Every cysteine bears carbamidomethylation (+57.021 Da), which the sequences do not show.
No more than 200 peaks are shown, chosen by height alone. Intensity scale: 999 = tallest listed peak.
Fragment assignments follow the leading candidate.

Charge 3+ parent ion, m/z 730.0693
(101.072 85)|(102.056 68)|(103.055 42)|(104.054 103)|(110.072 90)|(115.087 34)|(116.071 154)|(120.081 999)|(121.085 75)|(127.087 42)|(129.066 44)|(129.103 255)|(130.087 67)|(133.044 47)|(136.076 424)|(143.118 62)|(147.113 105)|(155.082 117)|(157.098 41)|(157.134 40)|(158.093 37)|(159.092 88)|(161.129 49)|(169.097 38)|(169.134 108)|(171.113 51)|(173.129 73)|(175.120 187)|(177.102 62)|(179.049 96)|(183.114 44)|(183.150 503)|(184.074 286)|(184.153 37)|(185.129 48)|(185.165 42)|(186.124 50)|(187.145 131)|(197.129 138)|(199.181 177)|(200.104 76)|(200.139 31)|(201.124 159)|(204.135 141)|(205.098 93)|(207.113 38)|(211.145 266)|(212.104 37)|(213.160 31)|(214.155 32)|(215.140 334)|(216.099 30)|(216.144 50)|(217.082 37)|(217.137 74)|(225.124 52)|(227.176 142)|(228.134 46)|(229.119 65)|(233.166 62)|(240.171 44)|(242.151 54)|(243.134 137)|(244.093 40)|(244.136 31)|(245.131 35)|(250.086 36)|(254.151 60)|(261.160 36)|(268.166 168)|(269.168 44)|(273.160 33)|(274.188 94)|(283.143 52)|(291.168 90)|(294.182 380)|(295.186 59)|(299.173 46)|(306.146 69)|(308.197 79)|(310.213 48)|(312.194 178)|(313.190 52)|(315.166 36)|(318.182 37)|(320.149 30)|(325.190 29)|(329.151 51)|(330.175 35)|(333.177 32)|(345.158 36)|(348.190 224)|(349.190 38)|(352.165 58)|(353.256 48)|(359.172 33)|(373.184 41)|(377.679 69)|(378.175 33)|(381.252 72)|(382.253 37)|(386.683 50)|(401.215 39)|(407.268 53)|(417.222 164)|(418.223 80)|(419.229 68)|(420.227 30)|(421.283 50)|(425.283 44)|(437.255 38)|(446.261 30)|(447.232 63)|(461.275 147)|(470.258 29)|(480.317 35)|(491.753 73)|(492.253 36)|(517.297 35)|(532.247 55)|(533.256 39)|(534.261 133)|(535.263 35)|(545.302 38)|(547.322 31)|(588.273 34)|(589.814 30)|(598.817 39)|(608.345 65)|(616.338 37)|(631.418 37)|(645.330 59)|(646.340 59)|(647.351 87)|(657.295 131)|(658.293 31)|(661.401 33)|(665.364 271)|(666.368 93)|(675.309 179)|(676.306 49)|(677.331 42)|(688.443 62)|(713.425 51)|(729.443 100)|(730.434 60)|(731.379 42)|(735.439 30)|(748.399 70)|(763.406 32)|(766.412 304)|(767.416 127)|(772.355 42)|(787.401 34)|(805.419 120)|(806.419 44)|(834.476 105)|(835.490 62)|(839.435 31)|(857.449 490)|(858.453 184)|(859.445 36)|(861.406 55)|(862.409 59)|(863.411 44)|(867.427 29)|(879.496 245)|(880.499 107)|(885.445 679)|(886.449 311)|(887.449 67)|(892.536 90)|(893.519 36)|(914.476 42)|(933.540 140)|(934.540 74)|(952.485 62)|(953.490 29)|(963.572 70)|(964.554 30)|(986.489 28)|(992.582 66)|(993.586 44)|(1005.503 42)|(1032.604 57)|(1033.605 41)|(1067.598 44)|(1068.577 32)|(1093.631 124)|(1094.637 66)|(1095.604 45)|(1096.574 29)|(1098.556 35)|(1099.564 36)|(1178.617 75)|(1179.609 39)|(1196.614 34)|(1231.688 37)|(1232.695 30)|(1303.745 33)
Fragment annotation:
- y1, 147.113
- y2, 204.135
- y3, 291.168
- y4, 348.190
- y5, 461.275
- y6, 608.345
- y7, 665.364
- y8, 766.412
- y9, 879.496
- y10, 992.582
- y11, 1093.631
- y11^2+, 547.322
- b3, 373.184
- b5, 588.273
- b6, 675.309
- b7, 772.355
- b7^2+, 386.683
- b8, 885.445
- b9^2+, 491.753
- b11^2+, 598.817
- y1-H2O, 129.103
- y1-NH3, 130.087
- y2-H2O, 186.124
- y3-H2O, 273.160
- y4-H2O, 330.175
- y7-H2O, 647.351
- y8-H2O, 748.399
- y17-H2O^2+, 835.490
- b6-H2O, 657.295
- b6-H2O^2+, 329.151
- b7-H2O^2+, 377.679
- b7-NH3^2+, 378.175
- b8-H2O, 867.427
- b11-H2O, 1178.617
- b11-H2O^2+, 589.814
- a8, 857.449
- int. PIT-H2O, 294.182
- int. TGF, 306.146
- int. PIP, 308.197
- int. PIT, 312.194
- int. LGSG, 315.166
- int. GFL, 318.182
- int. ITGF, 419.229
- int. PIPI, 421.283
- imm. Q, 101.072
- imm. F, 120.081
- imm. F isotope, 121.085
- int. PIT-H2O isotope, 295.186
- y4 isotope, 349.190
- b9^2+ isotope, 492.253
- b6-H2O isotope, 658.293
- y7 isotope, 666.368
- b6 isotope, 676.306
- y8 isotope, 767.416
- a8 isotope, 858.453
- y9 isotope, 880.499
- b8 isotope, 886.449
- b8 2nd isotope, 887.449
- y10 isotope, 993.586
- y11 isotope, 1094.637
Candidates:
1. TRDQSSPIPITIITGFLGSGK	99%
Mods: none
Molecular formula: C97H162N26O31
Precursor error: -1.8 ppm
Bonds covered: 17 of 20
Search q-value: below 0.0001
From protein: CobW domain-containing protein (NCU03781, Q1K7A1)
Location: 2-22
Residues whose order the peaks leave open: T1-D3, Q4-S5

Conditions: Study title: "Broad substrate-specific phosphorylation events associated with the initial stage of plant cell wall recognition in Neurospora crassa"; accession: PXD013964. Species sampled: Neurospora crassa. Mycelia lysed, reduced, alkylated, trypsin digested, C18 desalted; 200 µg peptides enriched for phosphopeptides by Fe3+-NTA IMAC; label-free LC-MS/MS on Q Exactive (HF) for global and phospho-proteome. Experimental condition: strain: FGSC 2489; genotype: wild type; medium: Vogel's salts, pre-grown on 2% sucrose; treatment: D-xylose; dose: 2 mM; time: 2 minute. Protease used: trypsin.